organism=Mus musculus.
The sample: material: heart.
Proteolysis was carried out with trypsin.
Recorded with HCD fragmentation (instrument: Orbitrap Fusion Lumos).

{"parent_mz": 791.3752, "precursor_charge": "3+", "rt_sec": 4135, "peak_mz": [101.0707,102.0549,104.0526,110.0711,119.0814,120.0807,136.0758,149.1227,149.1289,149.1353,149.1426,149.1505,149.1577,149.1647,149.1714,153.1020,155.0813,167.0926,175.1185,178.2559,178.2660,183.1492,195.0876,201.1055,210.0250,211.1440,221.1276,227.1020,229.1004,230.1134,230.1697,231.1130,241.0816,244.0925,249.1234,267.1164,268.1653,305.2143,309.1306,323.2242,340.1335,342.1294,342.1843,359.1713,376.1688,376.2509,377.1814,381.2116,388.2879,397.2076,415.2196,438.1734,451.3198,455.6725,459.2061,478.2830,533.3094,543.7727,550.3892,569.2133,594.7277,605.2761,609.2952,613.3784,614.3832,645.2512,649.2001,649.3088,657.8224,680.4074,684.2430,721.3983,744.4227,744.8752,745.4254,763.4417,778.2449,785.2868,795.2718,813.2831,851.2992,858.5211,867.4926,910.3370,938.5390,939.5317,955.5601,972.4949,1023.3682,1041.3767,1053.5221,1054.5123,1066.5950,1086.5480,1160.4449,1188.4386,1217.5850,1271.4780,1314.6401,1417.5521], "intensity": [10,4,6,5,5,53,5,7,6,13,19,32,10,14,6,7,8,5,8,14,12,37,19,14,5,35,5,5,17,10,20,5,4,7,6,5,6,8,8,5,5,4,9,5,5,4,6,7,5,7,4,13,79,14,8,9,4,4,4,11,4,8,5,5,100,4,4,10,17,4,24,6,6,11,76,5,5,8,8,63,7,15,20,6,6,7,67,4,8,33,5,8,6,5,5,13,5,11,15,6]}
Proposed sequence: GHNEMDEPMFTQPLMYK[TMTpro] (prob. 99%)
Formula: C98[13C]7H159N23[15N]2O31S3; Calculated monoisotopic mass: 2371.0972 Da; Mass error: +2.8 ppm; Measured neutral mass: 2371.104 Da
Ion assignments: {"y1": 451.3198, "y2": 614.3832, "y3": 745.4254, "y5": 955.5601, "y5^2": 478.2830, "b2": 195.0876, "b3": 309.1306, "b4": 438.1734, "b5": 569.2133, "b6": 684.2430, "b7": 813.2831, "b8": 910.3370, "b8^2": 455.6725, "b9": 1041.3767, "b10": 1188.4386, "b10^2": 594.7277, "b11^2": 645.2512, "b12": 1417.5521, "y5-NH3": 938.5390, "y6-NH3": 1066.5950, "b7-H2O": 795.2718, "b9-H2O": 1023.3682, "b11-H2O": 1271.4780, "a2": 167.0926, "a7": 785.2868, "a10": 1160.4449, "int. PL-CO": 183.1492, "int. PM-CO": 201.1055, "int. PL": 211.1440, "int. FT-CO": 221.1276, "int. EP": 227.1020, "int. PM": 229.1004, "int. TQ": 230.1134, "int. FT-H2O": 231.1130, "int. NE": 244.0925, "int. FT": 249.1234, "int. DEP": 342.1294, "int. PLM": 342.1843, "int. FTQ-H2O": 359.1713, "int. PMF": 376.1688, "int. FTQ": 377.1814, "int. PMFTQ": 605.2761, "Q immonium": 101.0707, "E immonium": 102.0549, "M immonium": 104.0526, "H immonium": 110.0711, "F immonium": 120.0807, "Y immonium": 136.0758, "intact tag": 305.2143}